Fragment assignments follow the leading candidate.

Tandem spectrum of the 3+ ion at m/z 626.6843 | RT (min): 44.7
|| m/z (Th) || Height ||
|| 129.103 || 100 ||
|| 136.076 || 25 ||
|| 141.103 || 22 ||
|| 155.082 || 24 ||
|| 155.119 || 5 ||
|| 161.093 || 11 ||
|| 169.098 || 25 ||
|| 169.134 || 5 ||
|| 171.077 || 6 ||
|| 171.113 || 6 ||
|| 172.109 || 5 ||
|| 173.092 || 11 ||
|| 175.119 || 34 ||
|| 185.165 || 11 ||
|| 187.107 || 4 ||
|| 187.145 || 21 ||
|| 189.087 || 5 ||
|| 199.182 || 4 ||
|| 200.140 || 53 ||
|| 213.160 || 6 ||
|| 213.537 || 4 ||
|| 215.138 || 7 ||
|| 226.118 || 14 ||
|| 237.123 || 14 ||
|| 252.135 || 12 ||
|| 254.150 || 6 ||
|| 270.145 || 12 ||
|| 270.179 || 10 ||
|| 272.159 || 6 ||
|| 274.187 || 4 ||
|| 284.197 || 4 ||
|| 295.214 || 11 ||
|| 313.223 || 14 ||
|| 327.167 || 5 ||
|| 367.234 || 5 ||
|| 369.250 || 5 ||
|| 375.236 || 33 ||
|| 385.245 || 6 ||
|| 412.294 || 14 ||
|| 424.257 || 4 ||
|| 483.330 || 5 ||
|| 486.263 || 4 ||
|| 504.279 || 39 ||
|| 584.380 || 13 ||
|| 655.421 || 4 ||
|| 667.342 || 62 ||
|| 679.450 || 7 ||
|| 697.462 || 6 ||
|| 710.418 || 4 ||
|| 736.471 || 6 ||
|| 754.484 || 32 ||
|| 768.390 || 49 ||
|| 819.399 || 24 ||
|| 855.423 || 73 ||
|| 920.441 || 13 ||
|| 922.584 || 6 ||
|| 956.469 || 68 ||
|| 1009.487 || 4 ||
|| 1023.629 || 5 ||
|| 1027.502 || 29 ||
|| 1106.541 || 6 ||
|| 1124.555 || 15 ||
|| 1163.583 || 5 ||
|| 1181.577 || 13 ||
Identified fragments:
m/z 136.08: imm(Y)
m/z 141.10: internal-PA-CO
m/z 155.08: internal-GP
m/z 161.09: internal-TS-CO
m/z 169.10: internal-PA
m/z 171.08: internal-TS-H2O
m/z 171.11: internal-VA
m/z 173.09: internal-AT
m/z 175.12: y1
m/z 185.17: internal-IV-CO
m/z 187.15: internal-TL-CO
m/z 189.09: internal-TS
m/z 200.14: b2
m/z 213.16: internal-IV
m/z 215.14: internal-TL
m/z 226.12: internal-GPA
m/z 252.14: internal-PAT-H2O
m/z 254.15: internal-VAT-H2O
m/z 270.15: internal-PAT
m/z 272.16: internal-VAT
m/z 274.19: y2
m/z 284.20: internal-IVA
m/z 295.21: b3-H2O
m/z 313.22: b3
m/z 327.17: internal-GPAT
m/z 375.24: y3
m/z 385.25: internal-IVAT
m/z 412.29: b4
m/z 483.33: b5
m/z 486.26: y4-H2O
m/z 504.28: y4
m/z 584.38: b6
m/z 667.34: y5
m/z 679.45: b7-H2O
m/z 697.46: b7
m/z 736.47: b8-H2O
m/z 754.48: b8
m/z 768.39: y6
m/z 855.42: y7
m/z 956.47: y8
m/z 1023.63: b11
m/z 1027.50: y9
m/z 1106.54: y10-H2O
m/z 1124.56: y10
m/z 1181.58: y11
Putative peptide: AKIVATLGPATSTYETVR
Certainty: 99%
Mods: none
Explained intensity: 79%
Backbone bonds with an ion: 16 of 17

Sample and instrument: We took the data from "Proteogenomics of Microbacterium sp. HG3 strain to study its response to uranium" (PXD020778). Organism: Microbacterium sp. Experimental condition: strain: HG3. enzyme=trypsin. Tandem mass spectra were obtained on Q Exactive HF.